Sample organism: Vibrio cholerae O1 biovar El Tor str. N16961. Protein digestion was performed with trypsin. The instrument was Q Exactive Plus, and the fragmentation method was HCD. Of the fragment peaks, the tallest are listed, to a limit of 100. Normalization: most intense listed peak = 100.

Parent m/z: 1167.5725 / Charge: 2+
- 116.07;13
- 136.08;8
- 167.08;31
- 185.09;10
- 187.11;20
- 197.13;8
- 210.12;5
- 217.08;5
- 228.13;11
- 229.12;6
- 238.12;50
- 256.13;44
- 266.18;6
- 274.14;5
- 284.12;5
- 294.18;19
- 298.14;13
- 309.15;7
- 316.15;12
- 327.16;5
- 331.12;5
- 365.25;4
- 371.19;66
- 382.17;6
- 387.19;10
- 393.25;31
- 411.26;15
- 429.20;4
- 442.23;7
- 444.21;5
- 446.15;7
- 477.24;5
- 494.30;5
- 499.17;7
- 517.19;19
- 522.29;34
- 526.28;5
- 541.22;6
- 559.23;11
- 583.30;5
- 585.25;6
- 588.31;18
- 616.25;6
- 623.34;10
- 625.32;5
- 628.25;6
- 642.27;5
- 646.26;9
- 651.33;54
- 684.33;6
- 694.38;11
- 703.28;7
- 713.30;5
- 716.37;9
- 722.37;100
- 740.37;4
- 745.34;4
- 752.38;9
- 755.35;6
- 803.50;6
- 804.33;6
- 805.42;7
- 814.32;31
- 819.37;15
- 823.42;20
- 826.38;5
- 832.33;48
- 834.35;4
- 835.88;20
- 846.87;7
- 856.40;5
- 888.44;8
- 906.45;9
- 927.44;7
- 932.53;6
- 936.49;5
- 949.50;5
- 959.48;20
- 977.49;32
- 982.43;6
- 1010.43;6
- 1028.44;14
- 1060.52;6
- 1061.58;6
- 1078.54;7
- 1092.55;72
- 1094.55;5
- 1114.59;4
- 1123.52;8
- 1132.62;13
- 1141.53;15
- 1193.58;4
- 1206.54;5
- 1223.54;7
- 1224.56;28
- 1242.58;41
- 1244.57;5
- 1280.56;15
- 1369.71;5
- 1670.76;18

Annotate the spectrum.
116.07 (y1+); 187.11 (y2+); 274.14 (y3+); 371.19 (y4+); 442.23 (y5+); 1092.55 (y11+); 217.08 (b2+); 316.15 (b3+); 387.19 (b4+); 444.21 (b5+); 559.23 (b6+); 646.26 (b7+); 703.28 (b8+); 832.33 (b9+); 1028.44 (b11+); 1141.53 (b12+); 1242.58 (b13+); 256.13 (y3-H2O+); 977.49 (y10-H2O+); 298.14 (b3-H2O+); 541.22 (b6-H2O+); 628.25 (b7-H2O+); 814.32 (b9-H2O+); 1010.43 (b11-H2O+); 1123.52 (b12-H2O+); 1224.56 (b13-H2O+); 804.33 (a9+); 228.13 (int. VAG); 284.12 (int. GEP); 294.18 (int. PPV); 327.16 (int. APSA); 331.12 (int. AGDS); 393.25 (int. PPVV); 411.26 (int. PVLT); 429.20 (int. VEEA); 522.29 (int. PPVVE); 625.32 (int. PVVEEA); 651.33 (int. PPVVEE)

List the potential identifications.
DTVAGDSGEPVLTPPVVEEAPSAP
Reliability: very high